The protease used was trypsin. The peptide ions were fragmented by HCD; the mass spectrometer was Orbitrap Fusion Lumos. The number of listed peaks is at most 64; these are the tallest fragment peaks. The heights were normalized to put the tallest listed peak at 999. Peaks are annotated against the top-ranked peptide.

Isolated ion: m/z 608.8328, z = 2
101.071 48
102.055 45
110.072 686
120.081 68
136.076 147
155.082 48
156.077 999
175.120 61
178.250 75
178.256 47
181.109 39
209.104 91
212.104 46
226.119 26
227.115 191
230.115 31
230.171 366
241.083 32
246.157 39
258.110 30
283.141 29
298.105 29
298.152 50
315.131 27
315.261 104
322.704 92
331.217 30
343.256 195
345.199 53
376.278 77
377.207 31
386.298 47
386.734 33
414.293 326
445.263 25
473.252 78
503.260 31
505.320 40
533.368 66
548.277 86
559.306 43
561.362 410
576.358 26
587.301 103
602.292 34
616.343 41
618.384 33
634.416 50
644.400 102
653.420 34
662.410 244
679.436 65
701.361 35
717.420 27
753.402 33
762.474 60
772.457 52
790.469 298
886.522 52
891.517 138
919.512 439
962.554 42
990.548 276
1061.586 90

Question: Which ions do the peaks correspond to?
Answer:
| m/z | ion |
|---|---|
| 156.077 | y1 |
| 227.115 | y2 |
| 298.152 | y3 |
| 343.256 | b1 |
| 414.293 | b2 |
| 561.362 | b3 |
| 662.410 | b4 |
| 790.469 | b5 |
| 919.512 | b6 |
| 990.548 | b7 |
| 1061.586 | b8 |
| 209.104 | y2-H2O |
| 644.400 | b4-H2O |
| 772.457 | b5-H2O |
| 315.261 | a1 |
| 386.298 | a2 |
| 533.368 | a3 |
| 634.416 | a4 |
| 762.474 | a5 |
| 891.517 | a6 |
| 962.554 | a7 |
| 212.104 | internal TQ-H2O |
| 230.115 | internal TQ |
| 258.110 | internal QE |
| 101.071 | imm(Q) |
| 102.055 | imm(E) |
| 110.072 | imm(H) |
| 120.081 | imm(F) |
| 230.171 | tag ion |

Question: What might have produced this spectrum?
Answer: (+229.16)-LAFTQEAAH
Probability: 0.99
Other candidates: none close

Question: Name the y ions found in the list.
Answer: y1, y2 and y3.

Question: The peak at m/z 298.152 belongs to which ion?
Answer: m/z 298.152 is identified as y3, representing the last 3 residues (AAH), charge 1+.